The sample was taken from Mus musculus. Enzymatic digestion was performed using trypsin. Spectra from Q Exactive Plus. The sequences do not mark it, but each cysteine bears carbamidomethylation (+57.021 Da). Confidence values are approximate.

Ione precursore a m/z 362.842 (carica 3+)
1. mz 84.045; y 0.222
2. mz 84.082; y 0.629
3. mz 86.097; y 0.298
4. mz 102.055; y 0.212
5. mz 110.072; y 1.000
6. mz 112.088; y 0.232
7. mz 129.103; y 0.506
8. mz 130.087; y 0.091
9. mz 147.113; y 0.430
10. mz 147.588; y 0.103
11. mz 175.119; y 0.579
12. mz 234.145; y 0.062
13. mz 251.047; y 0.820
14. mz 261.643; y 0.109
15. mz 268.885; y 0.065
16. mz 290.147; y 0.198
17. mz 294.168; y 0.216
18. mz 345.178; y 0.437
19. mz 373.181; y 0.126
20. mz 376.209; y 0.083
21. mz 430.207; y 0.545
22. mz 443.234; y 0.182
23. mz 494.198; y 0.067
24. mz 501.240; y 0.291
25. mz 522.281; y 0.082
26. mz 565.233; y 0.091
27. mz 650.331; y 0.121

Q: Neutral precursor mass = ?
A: By the relation M = (m/z − 1.00728) × 3, M is 1085.504 Da.

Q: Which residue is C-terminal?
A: Arginine [R].

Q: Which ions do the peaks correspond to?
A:
mz,ion
175.12,y1 +R
290.15,y2 +D
294.17,b2 +HR
147.59,b2^2+
522.28,b4 +VE
261.64,b4^2+
373.18,y3-CH4SO
430.21,y4-CH4SO
501.24,y5-CH4SO
376.21,b3-NH3
84.05,imm. E-H2O
102.06,imm. E
110.07,imm. H
112.09,imm. R-NH3

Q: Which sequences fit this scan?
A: HRVEAGM(+15.99)DR
Probability: 0.99
Close rivals: none

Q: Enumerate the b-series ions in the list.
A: b2 and b4.